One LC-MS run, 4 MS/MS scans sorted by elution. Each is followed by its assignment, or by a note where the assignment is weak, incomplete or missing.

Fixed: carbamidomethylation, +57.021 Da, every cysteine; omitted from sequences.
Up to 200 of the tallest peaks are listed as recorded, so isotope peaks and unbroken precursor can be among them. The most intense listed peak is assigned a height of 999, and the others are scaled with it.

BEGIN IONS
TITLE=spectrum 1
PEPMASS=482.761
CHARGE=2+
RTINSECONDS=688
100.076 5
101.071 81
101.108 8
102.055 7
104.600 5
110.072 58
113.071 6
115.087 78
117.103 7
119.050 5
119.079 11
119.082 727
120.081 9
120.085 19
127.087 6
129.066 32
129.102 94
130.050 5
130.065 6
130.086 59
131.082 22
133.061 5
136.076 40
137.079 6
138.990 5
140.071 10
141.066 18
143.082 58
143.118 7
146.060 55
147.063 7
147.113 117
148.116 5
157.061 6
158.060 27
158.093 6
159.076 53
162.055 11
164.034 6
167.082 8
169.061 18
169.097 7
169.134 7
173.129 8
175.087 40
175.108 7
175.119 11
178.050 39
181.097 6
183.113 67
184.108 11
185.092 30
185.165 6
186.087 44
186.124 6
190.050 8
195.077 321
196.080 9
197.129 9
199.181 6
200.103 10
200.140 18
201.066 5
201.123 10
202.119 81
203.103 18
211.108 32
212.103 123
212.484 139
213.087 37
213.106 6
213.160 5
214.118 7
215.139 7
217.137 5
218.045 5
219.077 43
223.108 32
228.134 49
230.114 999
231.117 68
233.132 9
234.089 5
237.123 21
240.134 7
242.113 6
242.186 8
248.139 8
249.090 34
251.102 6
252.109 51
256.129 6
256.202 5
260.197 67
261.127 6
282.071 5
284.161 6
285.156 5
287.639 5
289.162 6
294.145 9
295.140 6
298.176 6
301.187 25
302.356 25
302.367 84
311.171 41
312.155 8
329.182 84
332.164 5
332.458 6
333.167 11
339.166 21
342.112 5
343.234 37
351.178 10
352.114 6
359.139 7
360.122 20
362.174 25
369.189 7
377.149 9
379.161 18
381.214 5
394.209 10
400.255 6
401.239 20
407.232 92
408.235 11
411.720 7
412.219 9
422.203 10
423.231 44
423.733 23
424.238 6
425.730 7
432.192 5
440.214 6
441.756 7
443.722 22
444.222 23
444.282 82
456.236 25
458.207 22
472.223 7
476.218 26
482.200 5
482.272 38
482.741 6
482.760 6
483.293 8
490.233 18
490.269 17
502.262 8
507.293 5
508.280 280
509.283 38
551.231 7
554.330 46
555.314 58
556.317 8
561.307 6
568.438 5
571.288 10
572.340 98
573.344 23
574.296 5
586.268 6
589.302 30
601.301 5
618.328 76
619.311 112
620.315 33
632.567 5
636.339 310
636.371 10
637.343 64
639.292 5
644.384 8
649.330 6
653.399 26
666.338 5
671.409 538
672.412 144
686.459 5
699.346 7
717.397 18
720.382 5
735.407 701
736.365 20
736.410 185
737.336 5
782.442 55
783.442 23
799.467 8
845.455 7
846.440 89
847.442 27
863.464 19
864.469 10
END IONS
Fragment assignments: y1 +K = 147.113; y2 +L = 260.197; y3 +M[+15.9949] = 407.232; y4 +T = 508.280; y5 +Q = 636.339; y6 +V = 735.407; y7 +Q = 863.464; b2 +TQ = 230.114; b3 +V = 329.182; y1-H2O = 129.102; y1-NH3 = 130.086; y2-H2O = 242.186; y3-CH4SO = 343.234; y4-CH4SO = 444.282; y4-H2O = 490.269; y5-CH4SO = 572.340; y5-H2O = 618.328; y5-NH3 = 619.311; y6-CH4SO = 671.409; y6-H2O = 717.397; y7-CH4SO = 799.467; y7-H2O = 845.455; y7-NH3 = 846.440; y7-H2O++ = 423.231; b2-H2O = 212.103; b2-NH3 = 213.087; b3-H2O = 311.171; b3-NH3 = 312.155; b4-NH3 = 440.214; a2 = 202.119; a3 = 301.187; parent++ = 482.760; int(QV-CO) = 200.140; int(QV) = 228.134; int(M[+15.9949]L-CO) = 233.132; int(TM[+15.9949]) = 249.090; int(M[+15.9949]L) = 261.127; int(QTM[+15.9949]-H2O) = 359.139; int(TM[+15.9949]L) = 362.174; int(QTM[+15.9949]) = 377.149; int(VQTM[+15.9949]) = 476.218; int(QTM[+15.9949]L) = 490.233; imm. Q = 101.071; imm. K = 101.108; y1 isotope = 148.116; b2-H2O isotope = 213.106; b2 isotope = 231.117; y3 isotope = 408.235; y7-H2O++ isotope = 423.733; y7-H2O++ 2nd isotope = 424.238; y4 isotope = 509.283; y5-CH4SO isotope = 573.344; y5-NH3 isotope = 620.315; y5 isotope = 637.343; y6-CH4SO isotope = 672.412; y6 isotope = 736.410; y7-NH3 isotope = 847.442; y7 isotope = 864.469
Putative peptide: TQVQTM[+15.9949]LK, probability 0.99

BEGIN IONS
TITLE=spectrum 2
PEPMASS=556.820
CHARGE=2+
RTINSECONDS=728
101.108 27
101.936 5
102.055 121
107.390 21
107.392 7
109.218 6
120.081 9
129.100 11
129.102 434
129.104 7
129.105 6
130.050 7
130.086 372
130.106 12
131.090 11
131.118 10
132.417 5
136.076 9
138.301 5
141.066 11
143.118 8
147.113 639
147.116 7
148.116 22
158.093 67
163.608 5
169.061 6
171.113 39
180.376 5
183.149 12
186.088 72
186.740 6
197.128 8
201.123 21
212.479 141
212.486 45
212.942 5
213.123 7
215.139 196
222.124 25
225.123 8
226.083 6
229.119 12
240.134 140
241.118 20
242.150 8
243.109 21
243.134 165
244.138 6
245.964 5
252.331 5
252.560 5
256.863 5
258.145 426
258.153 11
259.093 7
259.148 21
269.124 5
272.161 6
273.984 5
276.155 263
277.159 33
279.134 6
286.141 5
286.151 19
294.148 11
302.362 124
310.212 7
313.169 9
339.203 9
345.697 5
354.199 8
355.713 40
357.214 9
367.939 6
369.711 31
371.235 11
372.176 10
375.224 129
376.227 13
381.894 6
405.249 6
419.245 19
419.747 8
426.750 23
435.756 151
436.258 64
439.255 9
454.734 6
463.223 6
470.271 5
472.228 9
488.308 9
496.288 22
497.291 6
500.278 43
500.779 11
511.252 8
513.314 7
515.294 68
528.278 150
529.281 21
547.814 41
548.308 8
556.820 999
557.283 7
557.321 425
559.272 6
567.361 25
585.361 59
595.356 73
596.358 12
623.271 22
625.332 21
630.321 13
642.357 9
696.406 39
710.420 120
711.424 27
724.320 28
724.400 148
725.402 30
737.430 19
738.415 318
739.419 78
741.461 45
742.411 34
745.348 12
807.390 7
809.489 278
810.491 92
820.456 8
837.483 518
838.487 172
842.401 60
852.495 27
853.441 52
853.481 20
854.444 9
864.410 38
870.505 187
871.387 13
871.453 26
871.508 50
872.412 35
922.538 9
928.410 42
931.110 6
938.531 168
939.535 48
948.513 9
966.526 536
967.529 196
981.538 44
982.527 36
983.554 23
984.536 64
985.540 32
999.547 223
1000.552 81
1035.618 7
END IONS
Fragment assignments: y1 +K = 147.113; y2 +E = 276.155; y3 +V = 375.224; y4 +I = 488.308; y5 +P = 585.361; y6 +R = 741.461; y6++ = 371.235; y7 +E = 870.505; y7++ = 435.756; y8 +E = 999.547; y8++ = 500.278; b2 +IE = 243.134; b3 +E = 372.176; b4 +R = 528.278; b5 +P = 625.332; b5++ = 313.169; b6 +I = 738.415; b6++ = 369.711; b7 +V = 837.483; b7++ = 419.245; b8 +E = 966.526; y1-H2O = 129.102; y1-NH3 = 130.086; y2-H2O = 258.145; y3-H2O = 357.214; y7-H2O = 852.495; y7-NH3 = 853.481; y7-H2O++ = 426.750; y8-H2O = 981.538; y8-NH3 = 982.527; b2-H2O = 225.123; b4-NH3 = 511.252; b7-NH3 = 820.456; b8-H2O = 948.513; a2 = 215.139; a6 = 710.420; a7 = 809.489; a8 = 938.531; parent-H2O++ = 547.814; parent-NH3++ = 548.308; parent++ = 556.820; int(VE-CO) = 201.123; int(VE) = 229.119; int(EE) = 259.093; int(ER) = 286.151; int(PIV) = 310.212; int(PIVE) = 439.255; int(ERPI) = 496.288; imm. K = 101.108; imm. E = 102.055; y1-NH3 isotope = 131.090; y1 isotope = 148.116; b2 isotope = 244.138; y2-H2O isotope = 259.148; y2 isotope = 277.159; y3 isotope = 376.227; b7++ isotope = 419.747; y7++ isotope = 436.258; int(ERPI) isotope = 497.291; y8++ isotope = 500.779; b4 isotope = 529.281; parent++ isotope = 557.321; a6 isotope = 711.424; b6 isotope = 739.419; a7 isotope = 810.491; b7 isotope = 838.487; y7 isotope = 871.508; a8 isotope = 939.535; b8 isotope = 967.529; y8 isotope = 1000.552
Putative peptide: IEERPIVEK, probability 0.99

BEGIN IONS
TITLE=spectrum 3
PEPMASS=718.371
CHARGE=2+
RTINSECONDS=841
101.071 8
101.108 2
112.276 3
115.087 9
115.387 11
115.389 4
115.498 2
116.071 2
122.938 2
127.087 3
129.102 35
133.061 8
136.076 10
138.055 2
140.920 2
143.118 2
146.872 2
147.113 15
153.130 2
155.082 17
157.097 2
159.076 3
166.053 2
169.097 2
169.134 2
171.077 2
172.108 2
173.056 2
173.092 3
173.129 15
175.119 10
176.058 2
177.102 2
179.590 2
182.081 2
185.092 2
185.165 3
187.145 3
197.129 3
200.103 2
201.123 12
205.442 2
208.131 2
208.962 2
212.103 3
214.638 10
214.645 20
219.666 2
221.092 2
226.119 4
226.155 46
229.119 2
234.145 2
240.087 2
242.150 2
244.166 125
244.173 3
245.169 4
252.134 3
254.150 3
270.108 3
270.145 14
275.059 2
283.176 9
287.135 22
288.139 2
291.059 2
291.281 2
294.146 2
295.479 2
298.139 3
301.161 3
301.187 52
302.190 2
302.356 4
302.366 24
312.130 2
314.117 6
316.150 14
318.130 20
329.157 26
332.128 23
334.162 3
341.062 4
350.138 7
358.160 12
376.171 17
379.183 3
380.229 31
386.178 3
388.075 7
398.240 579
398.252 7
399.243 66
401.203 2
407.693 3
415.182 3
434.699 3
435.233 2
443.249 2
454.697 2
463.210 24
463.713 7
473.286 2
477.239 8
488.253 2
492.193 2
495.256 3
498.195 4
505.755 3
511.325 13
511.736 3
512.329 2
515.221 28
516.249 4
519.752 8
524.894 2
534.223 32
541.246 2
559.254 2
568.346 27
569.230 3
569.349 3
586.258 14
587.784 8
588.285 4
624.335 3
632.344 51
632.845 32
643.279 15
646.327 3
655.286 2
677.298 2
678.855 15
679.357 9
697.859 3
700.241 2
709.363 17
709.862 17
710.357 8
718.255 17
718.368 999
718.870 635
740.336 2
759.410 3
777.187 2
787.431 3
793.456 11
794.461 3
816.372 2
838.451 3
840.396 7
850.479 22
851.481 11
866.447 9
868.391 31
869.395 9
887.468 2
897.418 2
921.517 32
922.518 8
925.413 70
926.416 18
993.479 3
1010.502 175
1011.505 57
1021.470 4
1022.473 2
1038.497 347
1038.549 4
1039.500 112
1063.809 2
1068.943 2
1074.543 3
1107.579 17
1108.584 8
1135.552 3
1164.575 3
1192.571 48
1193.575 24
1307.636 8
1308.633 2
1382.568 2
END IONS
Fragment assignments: y1 +K = 147.113; y2 +P = 244.166; y3 +G = 301.187; y4 +P = 398.240; y5 +L = 511.325; y6 +G = 568.346; y8 +PQ = 793.456; y9 +G = 850.479; y10 +A = 921.517; y12 +GE = 1107.579; y13++ +R = 632.344; b2 +GD = 173.056; b3 +R = 329.157; b4 +G = 386.178; b5 +E = 515.221; b6 +A = 586.258; b7 +G = 643.279; b8 +P = 740.336; b9 +Q = 868.391; b9++ = 434.699; b10 +G = 925.413; b10++ = 463.210; b11 +L = 1038.497; b11++ = 519.752; b12 +P = 1135.552; b13 +G = 1192.571; y1-H2O = 129.102; y2-H2O = 226.155; y3-H2O = 283.176; y4-H2O = 380.229; b3-NH3 = 312.130; b5-NH3 = 498.195; b6-NH3 = 569.230; b10-NH3++ = 454.697; b11-NH3 = 1021.470; b13-H2O++ = 587.784; a3 = 301.161; a9 = 840.396; a10 = 897.418; a11 = 1010.502; a13 = 1164.575; parent-H2O++ = 709.363; parent++ = 718.368; int(GP-CO) = 127.087; int(GP) = 155.082; int(PQ) = 226.119; int(PGP) = 252.134; imm. Q = 101.071; imm. K = 101.108; y2 isotope = 245.169; y3 isotope = 302.190; y4 isotope = 399.243; b10++ isotope = 463.713; y5 isotope = 512.329; y6 isotope = 569.349; b13-H2O++ isotope = 588.285; y13++ isotope = 632.845; parent-H2O++ isotope = 709.862; parent-H2O++ 2nd isotope = 710.357; parent++ isotope = 718.870; y8 isotope = 794.461; y9 isotope = 851.481; b9 isotope = 869.395; y10 isotope = 922.518; b10 isotope = 926.416; a11 isotope = 1011.505; b11-NH3 isotope = 1022.473; b11 isotope = 1039.500; y12 isotope = 1108.584; b13 isotope = 1193.575
Putative peptide: GDRGEAGPQGLPGPK, probability 0.99

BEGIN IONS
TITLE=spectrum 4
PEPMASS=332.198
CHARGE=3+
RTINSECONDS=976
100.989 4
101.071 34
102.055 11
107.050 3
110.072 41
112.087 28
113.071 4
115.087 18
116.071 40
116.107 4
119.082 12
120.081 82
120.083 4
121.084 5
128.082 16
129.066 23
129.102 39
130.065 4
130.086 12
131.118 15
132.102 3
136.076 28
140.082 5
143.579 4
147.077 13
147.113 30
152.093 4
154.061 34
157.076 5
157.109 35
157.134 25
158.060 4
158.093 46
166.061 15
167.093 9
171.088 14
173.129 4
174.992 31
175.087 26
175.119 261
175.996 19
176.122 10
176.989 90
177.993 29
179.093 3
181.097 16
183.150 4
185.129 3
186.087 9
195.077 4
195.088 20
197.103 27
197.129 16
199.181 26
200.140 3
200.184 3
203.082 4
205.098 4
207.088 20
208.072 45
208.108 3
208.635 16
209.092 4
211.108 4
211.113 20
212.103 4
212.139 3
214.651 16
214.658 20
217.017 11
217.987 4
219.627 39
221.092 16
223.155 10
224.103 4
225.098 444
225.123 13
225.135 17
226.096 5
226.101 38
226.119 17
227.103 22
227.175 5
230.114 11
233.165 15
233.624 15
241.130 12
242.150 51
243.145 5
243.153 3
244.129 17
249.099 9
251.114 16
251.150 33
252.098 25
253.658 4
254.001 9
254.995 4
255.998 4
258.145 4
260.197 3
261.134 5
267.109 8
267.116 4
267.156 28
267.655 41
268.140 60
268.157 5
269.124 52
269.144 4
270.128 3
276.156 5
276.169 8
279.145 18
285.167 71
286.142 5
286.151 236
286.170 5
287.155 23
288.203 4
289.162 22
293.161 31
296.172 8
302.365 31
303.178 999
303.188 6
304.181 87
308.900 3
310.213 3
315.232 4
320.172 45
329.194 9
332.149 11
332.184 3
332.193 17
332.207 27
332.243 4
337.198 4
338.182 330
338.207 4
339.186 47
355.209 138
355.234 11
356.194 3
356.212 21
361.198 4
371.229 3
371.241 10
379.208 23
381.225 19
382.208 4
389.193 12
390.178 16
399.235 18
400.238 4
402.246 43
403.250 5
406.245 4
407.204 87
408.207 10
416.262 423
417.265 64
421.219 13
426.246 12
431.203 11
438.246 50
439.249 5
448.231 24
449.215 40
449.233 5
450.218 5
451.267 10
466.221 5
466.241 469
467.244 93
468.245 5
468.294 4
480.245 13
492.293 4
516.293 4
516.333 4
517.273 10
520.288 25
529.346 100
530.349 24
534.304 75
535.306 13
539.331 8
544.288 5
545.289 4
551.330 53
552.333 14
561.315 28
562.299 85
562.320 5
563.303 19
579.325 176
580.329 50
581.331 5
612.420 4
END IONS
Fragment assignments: y1 +R = 175.119; y2 +Q = 303.178; y2++ = 152.093; y3 +I = 416.262; y3++ = 208.635; y4 +L = 529.346; y7+++ +HLQ = 303.188; b2 +SH = 225.098; b3 +L = 338.182; b4 +Q = 466.241; b4++ = 233.624; b5 +L = 579.325; y1-H2O = 157.109; y1-NH3 = 158.093; y2-H2O = 285.167; y2-NH3 = 286.151; y2-NH3++ = 143.579; y3-NH3 = 399.235; b2-H2O = 207.088; b3-H2O = 320.172; b4-H2O = 448.231; b4-NH3 = 449.215; b5-H2O = 561.315; b5-NH3 = 562.299; a2 = 197.103; a4 = 438.246; a5 = 551.330; int(LI-CO) = 199.181; int(HL-CO) = 223.155; int(LI) = 227.175; int(LQ) = 242.150; int(HL) = 251.150; int(LQL) = 355.234; int(HLQ) = 379.208; int(HLQL) = 492.293; imm. Q = 101.071; imm. H = 110.072; imm. R-NH3 = 112.087; y1 isotope = 176.122; int(LI-CO) isotope = 200.184; int(LQ) isotope = 243.153; y2-H2O isotope = 286.170; y2-NH3 isotope = 287.155; y2 isotope = 304.181; b3 isotope = 339.186; y3-NH3 isotope = 400.238; y3 isotope = 417.265; a4 isotope = 439.249; b4-H2O isotope = 449.233; b4-NH3 isotope = 450.218; b4 isotope = 467.244; b4 2nd isotope = 468.245; y4 isotope = 530.349; a5 isotope = 552.333; b5-H2O isotope = 562.320; b5-NH3 isotope = 563.303; b5 isotope = 580.329; b5 2nd isotope = 581.331
Putative peptide: SHLQLIQR, probability 0.50 / SHLQLLQR, probability 0.50

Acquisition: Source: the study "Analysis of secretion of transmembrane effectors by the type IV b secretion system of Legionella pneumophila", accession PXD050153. The sample material stems from Legionella pneumophila. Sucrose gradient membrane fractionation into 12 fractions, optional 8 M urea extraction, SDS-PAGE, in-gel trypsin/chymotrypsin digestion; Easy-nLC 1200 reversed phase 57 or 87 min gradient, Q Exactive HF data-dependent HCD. Enzymatic digestion was performed using trypsin. Tandem mass spectra were obtained by HCD.